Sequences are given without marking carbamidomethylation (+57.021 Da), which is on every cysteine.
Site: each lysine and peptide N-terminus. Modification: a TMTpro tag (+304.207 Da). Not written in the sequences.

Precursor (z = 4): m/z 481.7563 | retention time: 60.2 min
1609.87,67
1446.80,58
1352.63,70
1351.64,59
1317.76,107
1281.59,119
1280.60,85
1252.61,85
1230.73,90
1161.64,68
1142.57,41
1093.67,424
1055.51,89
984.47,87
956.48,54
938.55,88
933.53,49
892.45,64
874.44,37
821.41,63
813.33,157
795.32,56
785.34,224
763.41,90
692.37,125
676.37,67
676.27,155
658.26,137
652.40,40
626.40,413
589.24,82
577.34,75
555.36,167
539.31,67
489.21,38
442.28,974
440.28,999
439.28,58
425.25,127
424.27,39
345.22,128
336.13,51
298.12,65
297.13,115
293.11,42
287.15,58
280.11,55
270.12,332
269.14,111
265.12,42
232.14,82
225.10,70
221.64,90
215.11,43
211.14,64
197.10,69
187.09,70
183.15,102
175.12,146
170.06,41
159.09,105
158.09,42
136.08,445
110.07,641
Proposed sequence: QWYESHYALPLGR (confidence 0.99)
PTMs: only the fixed ones | Precursor mass error: -0.1 ppm | Intensity explained: 47% | Stretches of unproven order: Q1-Y7
Peak identities: 110.07 imm(H), 136.08 imm(Y), 158.09 y1-NH3, 159.09 imm(W), 175.12 y1, 183.15 int. LP-CO, 197.10 int. SH-CO, 211.14 int. LP, 215.11 y2-NH3, 221.64 y4 2+, 225.10 int. SH, 232.14 y2, 265.12 int. YE-CO, 293.11 int. YE, 345.22 y3, 424.27 y4-H2O, 425.25 y4-NH3, 442.28 y4, 555.36 y5, 626.40 y6, 1280.60 b7-H2O, 1281.59 b7-NH3, 1351.64 b8-H2O, 1352.63 b8-NH3

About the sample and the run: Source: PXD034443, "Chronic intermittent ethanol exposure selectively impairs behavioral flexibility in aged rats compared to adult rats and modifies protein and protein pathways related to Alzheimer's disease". Organism(s): Rattus norvegicus. Recorded for this sample: material: hippocampus; time: young adult (8 weeks old at start); tmt mix: ethanol gavage and water gavage rats; fraction: 9. Peptides were generated by digestion with trypsin. Spectra from Q Exactive HF.